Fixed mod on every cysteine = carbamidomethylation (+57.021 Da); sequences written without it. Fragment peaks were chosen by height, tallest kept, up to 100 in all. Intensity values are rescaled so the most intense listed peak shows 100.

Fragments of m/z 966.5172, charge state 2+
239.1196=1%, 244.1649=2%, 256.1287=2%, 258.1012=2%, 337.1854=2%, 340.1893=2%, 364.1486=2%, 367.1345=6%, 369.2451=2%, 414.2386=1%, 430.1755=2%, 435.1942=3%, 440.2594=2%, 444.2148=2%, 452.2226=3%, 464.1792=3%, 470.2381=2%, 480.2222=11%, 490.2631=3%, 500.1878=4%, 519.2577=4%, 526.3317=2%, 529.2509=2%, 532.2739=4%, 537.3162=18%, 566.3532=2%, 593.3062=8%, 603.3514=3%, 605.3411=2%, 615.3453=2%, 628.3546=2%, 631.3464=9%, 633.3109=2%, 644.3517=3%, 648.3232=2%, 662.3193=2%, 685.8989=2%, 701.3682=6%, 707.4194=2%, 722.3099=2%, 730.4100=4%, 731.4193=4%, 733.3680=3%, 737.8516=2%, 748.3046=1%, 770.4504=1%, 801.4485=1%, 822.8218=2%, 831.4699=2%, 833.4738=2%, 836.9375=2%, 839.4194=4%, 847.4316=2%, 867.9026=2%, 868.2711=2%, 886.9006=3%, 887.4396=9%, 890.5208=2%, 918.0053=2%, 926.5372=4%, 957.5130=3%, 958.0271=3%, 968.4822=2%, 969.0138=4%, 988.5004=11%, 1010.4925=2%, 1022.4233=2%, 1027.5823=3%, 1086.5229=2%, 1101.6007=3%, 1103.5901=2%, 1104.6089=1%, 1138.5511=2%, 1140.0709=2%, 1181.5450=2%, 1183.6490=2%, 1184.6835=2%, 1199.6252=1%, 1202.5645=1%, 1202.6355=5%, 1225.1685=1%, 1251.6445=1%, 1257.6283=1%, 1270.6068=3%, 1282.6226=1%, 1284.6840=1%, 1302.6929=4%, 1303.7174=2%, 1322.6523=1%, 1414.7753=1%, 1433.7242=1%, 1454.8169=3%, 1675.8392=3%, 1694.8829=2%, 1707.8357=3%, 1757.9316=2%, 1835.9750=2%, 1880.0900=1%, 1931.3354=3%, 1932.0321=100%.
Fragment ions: 644.3517 y6, 701.3682 y7, 887.4396 y8, 988.5004 y9, 1101.6007 y10, 1202.6355 y11, 1414.7753 y13, 631.3464 b6, 730.4100 b7, 831.4699 b8, 1757.9316 b17, 593.3062 y11-NH3(2+), 1284.6840 y12-NH3, 337.1854 b4-H2O, 926.5372 b9-H2O, 1027.5823 b10-H2O, 603.3514 a6, 957.5130 p-H2O(2+), 1932.0321 p, 256.1287 internal-PGT
Peptide call: VPGTYIVTITWGGQNIGR
Probability correct: 0.99
Mods: none
Elemental formula: C88H138N24O25
Theoretical neutral mass: 1931.0265 Da
Precursor mass error: -3.4 ppm
Explained intensity: 48%
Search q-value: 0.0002
Protein: Filamin-A (FLNA, P21333)
Neutral mass: 1931.020 Da
Peptide ends: one end was not made by the enzyme

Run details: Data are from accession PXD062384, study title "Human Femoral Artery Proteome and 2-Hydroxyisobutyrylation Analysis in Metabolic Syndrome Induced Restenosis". This one is from Homo sapiens. Digestion protease: trypsin. Spectra were acquired on timsTOF Pro. Fragments with a clear isotope pattern were recalculated as singly charged ions.